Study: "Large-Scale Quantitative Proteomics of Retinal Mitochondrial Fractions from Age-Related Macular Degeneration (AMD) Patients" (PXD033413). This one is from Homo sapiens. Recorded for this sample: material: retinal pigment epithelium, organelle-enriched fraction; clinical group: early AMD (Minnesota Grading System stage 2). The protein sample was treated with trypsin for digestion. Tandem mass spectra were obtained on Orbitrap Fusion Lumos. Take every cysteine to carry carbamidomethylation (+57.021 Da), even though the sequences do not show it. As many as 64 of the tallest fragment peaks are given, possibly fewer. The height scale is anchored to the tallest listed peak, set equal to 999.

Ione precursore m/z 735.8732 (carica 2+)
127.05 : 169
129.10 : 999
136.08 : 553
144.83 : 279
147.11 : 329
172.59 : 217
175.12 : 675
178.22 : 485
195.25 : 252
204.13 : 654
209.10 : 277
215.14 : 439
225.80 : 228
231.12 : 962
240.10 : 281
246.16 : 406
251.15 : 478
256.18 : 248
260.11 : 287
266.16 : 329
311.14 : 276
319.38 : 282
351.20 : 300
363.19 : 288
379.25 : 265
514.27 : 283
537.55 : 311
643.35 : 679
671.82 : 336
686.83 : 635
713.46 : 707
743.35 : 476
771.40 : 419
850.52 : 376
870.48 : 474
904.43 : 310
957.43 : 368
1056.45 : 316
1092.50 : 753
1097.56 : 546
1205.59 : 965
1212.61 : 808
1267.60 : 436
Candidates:
- KHLTSMATSYFGK - 99%
Chemical formula: C66H103N17O19S
Monoisotopic mass: 1469.7337 Da
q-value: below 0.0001
Stretches of unproven order: T4-S5, M6-S9
Peak labels: y1-H2O = 129.10 | immonium Y = 136.08 | y1 = 147.11 | y2 = 204.13 | b2 = 266.16 | y3 = 351.20 | b3 = 379.25 | y4 = 514.27 | y12^2+ = 671.82 | y8 = 904.43 | y10 = 1092.50 | y11 = 1205.59 | b11 = 1267.60